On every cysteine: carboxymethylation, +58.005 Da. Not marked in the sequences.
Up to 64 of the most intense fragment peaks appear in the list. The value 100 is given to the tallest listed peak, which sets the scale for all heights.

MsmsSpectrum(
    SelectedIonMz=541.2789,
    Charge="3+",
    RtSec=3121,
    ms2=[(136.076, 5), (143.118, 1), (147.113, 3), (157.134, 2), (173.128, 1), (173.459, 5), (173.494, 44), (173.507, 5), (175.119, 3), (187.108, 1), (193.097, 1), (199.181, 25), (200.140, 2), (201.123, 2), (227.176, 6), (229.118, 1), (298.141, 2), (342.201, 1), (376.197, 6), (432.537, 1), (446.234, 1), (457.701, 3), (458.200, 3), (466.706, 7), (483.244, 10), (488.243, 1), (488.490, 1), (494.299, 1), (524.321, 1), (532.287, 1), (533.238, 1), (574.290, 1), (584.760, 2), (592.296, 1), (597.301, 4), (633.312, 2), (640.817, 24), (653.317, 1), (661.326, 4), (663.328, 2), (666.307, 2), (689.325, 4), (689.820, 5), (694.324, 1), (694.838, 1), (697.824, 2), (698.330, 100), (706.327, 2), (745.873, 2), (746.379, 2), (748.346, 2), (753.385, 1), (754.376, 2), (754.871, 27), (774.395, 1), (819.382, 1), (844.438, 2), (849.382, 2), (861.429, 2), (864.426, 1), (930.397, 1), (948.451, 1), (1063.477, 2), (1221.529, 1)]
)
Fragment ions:
136.076: Y immonium
173.128: internal SI-CO
175.119: y1
199.181: a2
201.123: internal SI
227.176: b2
229.118: internal LN[Deamidated]
342.201: b3
376.197: y5²⁺
483.244: y7²⁺
597.301: y9²⁺
640.817: y10²⁺
689.325: y11-H2O²⁺
689.820: y11-NH3²⁺
698.330: y11²⁺
745.873: y12-H2O²⁺
746.379: y12-H2O²⁺ isotope
754.871: y12²⁺
849.382: y6-NH3
948.451: y7-NH3
1063.477: y8-NH3
Possible peptides:
#1 LLN[Deamidated]SIDVDREQYR [secure]
Modified residues: deamidation on N3; Elemental formula: C69H112N20O25; Theoretical neutral mass: 1620.8107 Da; Backbone bonds with an ion: 7 of 12; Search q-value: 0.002; Order not fixed by the main ion series: I5-D6, V7-D8, R9-Y12

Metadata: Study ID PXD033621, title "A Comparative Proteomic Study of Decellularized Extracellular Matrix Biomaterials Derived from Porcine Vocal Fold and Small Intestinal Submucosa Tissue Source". This sample is of Sus scrofa origin. The sample: material: vocal fold; treatment: native (not decellularized). Protein digestion was performed with trypsin. Run on Orbitrap Fusion.